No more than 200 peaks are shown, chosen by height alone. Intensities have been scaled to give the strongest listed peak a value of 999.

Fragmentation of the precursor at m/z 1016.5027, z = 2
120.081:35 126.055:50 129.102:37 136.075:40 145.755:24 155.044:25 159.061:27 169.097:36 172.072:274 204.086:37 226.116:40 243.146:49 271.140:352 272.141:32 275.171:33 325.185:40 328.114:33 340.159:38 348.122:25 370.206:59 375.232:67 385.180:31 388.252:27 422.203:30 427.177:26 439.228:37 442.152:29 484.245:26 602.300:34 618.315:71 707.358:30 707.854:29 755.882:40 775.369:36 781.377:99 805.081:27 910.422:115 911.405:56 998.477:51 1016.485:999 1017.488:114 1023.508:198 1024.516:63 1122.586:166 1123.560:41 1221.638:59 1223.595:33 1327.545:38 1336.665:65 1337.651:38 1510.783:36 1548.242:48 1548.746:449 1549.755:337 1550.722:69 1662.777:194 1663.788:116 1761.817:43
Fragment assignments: imm(Y) at 136.075, b2-NH3 at 155.044, b2 at 172.072, a3 at 243.146, b3 at 271.140, b3 13C at 272.141, int. PDD at 328.114, b4 at 370.206, y3 at 375.232, int. PDDV at 427.177, int. NPDD at 442.152, b5 at 484.245, y6 at 618.315, y7 at 781.377, b9 at 910.422, y9 at 1023.508, y9 13C at 1024.516, y11 at 1221.638, y12 at 1336.665, y14 at 1548.746, y14 13C at 1549.755, y15 at 1662.777, y15 13C at 1663.788
Ranking: {"GNVVNPDDVVLEYGADSLR": 0.99}
Modified residues: none | Chemical formula: C87H138N24O32 | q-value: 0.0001 | Neutral mass: 2030.991 Da

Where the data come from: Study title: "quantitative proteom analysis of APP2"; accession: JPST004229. The sample under study is from Arabidopsis thaliana. Proteolysis: trypsin. Instrument: Orbitrap Exploris 480; fragmentation: HCD.